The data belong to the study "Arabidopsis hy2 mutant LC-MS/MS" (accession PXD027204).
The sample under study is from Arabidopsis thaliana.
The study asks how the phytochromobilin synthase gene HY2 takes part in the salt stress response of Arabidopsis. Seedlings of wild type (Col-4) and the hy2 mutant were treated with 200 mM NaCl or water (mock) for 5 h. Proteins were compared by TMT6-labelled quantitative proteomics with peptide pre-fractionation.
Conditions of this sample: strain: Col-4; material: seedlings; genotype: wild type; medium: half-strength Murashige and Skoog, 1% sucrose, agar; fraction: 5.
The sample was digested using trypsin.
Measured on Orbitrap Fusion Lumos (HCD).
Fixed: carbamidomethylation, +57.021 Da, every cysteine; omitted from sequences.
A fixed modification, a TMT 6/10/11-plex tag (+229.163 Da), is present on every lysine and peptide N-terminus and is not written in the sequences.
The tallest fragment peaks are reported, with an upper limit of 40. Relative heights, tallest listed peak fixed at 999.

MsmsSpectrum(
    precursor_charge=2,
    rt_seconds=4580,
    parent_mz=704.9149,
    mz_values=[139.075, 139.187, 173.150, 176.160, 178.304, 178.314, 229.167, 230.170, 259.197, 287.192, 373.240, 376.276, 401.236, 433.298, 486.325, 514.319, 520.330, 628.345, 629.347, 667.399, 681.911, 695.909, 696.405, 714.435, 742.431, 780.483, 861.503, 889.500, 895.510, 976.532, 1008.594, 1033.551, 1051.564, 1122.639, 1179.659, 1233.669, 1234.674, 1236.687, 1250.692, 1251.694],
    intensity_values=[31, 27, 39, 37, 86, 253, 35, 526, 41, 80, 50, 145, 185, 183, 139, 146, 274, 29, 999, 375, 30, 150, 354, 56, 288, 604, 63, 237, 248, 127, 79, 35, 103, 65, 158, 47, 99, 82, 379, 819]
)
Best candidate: GNLDIFSGK [99%]
Precursor error: +1.8 ppm
Explained intensity: 71%
Backbone bonds with an ion: 8 of 8
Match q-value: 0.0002
Observed mass: 1407.815 Da
Assignments: y1 +K (376.276), y2 +G (433.298), y3 +S (520.330), y4 +F (667.399), y5 +I (780.483), y6 +D (895.510), y7 +L (1008.594), y8 +N (1122.639), b1 +G (287.192), b2 +N (401.236), b3 +L (514.319), b4 +D (629.347), b5 +I (742.431), b6 +F (889.500), b7 +S (976.532), b8 +G (1033.551), a1 (259.197), a2 (373.240), a3 (486.325), a5 (714.435), a6 (861.503), p-18(2+) (695.909), p-17(2+) (696.405), intact tag (230.170)